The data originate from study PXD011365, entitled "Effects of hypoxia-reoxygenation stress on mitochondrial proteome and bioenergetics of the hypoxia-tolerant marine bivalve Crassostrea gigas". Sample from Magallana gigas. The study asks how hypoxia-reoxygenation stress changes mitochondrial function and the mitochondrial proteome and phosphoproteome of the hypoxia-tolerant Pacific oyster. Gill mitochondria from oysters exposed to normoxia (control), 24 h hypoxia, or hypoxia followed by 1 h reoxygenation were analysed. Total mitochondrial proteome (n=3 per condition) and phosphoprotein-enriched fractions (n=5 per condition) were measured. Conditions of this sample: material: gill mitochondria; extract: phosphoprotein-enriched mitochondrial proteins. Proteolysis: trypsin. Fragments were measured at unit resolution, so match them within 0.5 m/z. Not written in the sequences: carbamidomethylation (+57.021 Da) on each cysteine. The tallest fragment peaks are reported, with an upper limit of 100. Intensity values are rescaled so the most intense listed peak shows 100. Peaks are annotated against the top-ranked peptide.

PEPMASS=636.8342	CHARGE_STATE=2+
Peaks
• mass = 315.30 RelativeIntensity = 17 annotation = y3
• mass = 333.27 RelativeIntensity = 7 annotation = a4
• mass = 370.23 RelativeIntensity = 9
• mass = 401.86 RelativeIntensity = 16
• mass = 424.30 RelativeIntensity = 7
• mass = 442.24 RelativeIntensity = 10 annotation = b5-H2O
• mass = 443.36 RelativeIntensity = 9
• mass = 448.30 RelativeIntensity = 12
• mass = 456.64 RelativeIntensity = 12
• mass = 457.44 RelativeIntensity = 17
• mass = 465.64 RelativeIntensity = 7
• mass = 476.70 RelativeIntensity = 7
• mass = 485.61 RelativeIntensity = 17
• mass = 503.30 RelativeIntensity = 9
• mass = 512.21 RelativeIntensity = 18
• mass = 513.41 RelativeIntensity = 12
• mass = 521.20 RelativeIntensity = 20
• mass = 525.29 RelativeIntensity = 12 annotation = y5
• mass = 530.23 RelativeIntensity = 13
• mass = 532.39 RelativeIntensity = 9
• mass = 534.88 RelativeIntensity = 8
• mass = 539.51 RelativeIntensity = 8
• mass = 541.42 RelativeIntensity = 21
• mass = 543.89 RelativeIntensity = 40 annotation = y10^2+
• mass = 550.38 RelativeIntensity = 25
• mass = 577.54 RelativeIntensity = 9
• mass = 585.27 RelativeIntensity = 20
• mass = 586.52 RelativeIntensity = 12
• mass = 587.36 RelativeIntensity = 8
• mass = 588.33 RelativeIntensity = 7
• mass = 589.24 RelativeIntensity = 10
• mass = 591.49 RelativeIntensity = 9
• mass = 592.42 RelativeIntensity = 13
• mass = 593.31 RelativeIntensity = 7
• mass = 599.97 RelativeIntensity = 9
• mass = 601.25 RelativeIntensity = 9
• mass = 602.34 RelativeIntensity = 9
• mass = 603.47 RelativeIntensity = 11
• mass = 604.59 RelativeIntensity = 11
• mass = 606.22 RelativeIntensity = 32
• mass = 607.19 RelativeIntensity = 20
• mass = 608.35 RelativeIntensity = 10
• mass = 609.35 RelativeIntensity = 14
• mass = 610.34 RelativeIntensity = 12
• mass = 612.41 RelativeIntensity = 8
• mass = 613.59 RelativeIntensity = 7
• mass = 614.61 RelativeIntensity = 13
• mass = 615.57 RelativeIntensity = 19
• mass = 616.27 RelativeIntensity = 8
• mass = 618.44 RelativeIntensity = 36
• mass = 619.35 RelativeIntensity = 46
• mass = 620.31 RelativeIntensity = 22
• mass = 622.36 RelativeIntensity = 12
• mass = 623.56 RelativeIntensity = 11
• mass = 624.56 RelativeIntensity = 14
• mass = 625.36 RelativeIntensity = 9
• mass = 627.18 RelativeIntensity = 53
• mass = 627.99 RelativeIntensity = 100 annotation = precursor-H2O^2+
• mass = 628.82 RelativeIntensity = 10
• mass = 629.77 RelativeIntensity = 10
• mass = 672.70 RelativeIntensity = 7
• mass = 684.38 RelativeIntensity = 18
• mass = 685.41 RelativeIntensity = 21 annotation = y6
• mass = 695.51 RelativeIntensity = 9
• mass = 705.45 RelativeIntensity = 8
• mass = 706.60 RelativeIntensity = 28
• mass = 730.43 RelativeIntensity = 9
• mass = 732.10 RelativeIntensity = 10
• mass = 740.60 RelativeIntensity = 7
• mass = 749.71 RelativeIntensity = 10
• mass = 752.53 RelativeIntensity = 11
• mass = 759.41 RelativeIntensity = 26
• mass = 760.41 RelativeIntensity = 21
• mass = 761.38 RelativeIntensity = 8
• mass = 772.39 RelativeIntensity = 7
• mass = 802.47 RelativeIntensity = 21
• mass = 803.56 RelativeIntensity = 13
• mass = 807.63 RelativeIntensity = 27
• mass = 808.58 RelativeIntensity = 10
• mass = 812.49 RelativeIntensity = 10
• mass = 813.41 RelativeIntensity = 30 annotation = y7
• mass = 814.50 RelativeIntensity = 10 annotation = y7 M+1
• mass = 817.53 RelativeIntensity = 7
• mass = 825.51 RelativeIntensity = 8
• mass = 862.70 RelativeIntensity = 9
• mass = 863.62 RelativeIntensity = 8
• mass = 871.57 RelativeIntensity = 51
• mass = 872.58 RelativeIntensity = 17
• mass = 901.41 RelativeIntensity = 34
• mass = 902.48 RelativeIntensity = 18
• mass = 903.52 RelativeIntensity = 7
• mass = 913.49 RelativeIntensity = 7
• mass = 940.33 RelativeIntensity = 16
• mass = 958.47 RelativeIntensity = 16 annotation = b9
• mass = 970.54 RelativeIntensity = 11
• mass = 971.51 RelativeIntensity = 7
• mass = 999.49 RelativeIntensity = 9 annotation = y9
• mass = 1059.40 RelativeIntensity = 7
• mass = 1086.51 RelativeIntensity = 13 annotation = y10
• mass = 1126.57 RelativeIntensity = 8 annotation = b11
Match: SVSSVQCPLPAK (99%)
Share of listed intensity explained: 19%; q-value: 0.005; Order taken from the database: S1-V2, S4-V5, P8-L9, P10-A11